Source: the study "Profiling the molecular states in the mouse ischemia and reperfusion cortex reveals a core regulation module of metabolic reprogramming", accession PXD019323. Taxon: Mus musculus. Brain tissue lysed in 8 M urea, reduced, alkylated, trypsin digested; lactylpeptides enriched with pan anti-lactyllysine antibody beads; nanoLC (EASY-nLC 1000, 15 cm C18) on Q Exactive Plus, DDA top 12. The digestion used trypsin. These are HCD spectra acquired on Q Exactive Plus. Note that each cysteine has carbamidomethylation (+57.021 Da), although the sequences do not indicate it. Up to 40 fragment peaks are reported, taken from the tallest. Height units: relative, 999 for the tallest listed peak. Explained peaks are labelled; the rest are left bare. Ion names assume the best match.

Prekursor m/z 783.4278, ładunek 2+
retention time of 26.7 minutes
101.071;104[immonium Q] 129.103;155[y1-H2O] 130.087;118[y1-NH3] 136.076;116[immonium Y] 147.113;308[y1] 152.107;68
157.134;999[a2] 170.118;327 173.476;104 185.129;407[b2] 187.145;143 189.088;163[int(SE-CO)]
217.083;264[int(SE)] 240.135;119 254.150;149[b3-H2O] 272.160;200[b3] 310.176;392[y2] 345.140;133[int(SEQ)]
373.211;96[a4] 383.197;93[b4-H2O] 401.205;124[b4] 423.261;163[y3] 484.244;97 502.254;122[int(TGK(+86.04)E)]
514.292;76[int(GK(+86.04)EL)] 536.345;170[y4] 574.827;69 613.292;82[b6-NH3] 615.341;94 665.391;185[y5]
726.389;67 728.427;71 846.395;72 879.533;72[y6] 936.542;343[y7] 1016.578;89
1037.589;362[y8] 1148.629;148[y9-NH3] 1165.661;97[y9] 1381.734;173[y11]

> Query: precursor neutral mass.
With 1.00728 as the proton mass, (m/z − 1.00728) × 2 = 1564.841 Da.

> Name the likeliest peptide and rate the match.
AISEQTGK(+86.04)ELLYK
P(correct): 90%
Other candidates: none

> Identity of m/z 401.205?
What appears at m/z 401.205 is b4, namely the first 4 residues (AISE), charge 1+.

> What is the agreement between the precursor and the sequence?
Since the calculated m/z is 783.4247, the error works out to +4.0 ppm.